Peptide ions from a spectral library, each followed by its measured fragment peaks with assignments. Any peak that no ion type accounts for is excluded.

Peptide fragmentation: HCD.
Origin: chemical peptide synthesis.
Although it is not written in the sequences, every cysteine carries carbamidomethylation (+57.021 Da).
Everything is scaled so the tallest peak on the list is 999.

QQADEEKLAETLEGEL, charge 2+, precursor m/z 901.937
1) m_z 187.071 | y 112 | ann internal AD
2) m_z 240.098 | y 88 | ann b2-17
3) m_z 243.134 | y 129 | ann y2-18
4) m_z 257.124 | y 126 | ann b2
5) m_z 298.103 | y 53 | ann internal ADE-18
6) m_z 300.156 | y 62 | ann y3-18
7) m_z 316.114 | y 106 | ann internal ADE
8) m_z 318.165 | y 71 | ann y3
9) m_z 401.203 | y 53 | ann internal TLEG
10) m_z 426.161 | y 59 | ann b4-17
11) m_z 429.197 | y 77 | ann y4-18
12) m_z 447.208 | y 148 | ann y4
13) m_z 560.293 | y 95 | ann y5
14) m_z 613.781 | y 109 | ann b11-17^2+
15) m_z 678.836 | y 59 | ann b12^2+
16) m_z 734.352 | y 132 | ann b13-18^2+
17) m_z 743.357 | y 189 | ann b13^2+
18) m_z 762.860 | y 57 | ann b14-18^2+
19) m_z 763.359 | y 101 | ann b14-17^2+
20) m_z 771.869 | y 92 | ann b14^2+
21) m_z 790.383 | y 64 | ann y7
22) m_z 827.383 | y 231 | ann b15-18^2+
23) m_z 836.389 | y 267 | ann b15^2+
24) m_z 892.931 | y 999 | ann precursor-18^2+
25) m_z 925.426 | y 79 | ann b8-17
26) m_z 996.465 | y 108 | ann b9-17
27) m_z 1013.489 | y 83 | ann b9
28) m_z 1125.507 | y 155 | ann b10-17
29) m_z 1142.532 | y 93 | ann b10
30) m_z 1226.555 | y 76 | ann b11-17
31) m_z 1339.642 | y 85 | ann b12-17
32) m_z 1356.663 | y 88 | ann b12
33) m_z 1458.680 | y 68 | ann y13-17
34) m_z 1468.683 | y 75 | ann b13-17
35) m_z 1546.744 | y 96 | ann y14
Posterior probability: 99%

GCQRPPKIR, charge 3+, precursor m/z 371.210
1) m_z 101.071 | y 61 | ann imm(Q)
2) m_z 133.043 | y 12 | ann imm(C(cam))
3) m_z 175.119 | y 98 | ann y1
4) m_z 190.064 | y 76 | ann a2
5) m_z 218.059 | y 84 | ann b2
6) m_z 251.613 | y 44 | ann b4^2+
7) m_z 257.178 | y 15 | ann y4^2+
8) m_z 285.167 | y 48 | ann internal QR
9) m_z 288.203 | y 55 | ann y2
10) m_z 291.627 | y 13 | ann b5-17^2+
11) m_z 300.139 | y 39 | ann b5^2+
12) m_z 305.705 | y 91 | ann y5^2+
13) m_z 352.202 | y 255 | ann y8^3+
14) m_z 365.535 | y 61 | ann precursor-17^3+
15) m_z 375.244 | y 25 | ann y6-17^2+
16) m_z 383.756 | y 186 | ann y6^2+
17) m_z 416.299 | y 37 | ann y3
18) m_z 439.273 | y 252 | ann y7-17^2+
19) m_z 447.785 | y 999 | ann y7^2+
20) m_z 502.219 | y 64 | ann b4
21) m_z 513.352 | y 106 | ann y4
22) m_z 519.286 | y 34 | ann y8-17^2+
23) m_z 527.804 | y 44 | ann y8^2+
24) m_z 610.403 | y 140 | ann y5
Posterior probability: 99%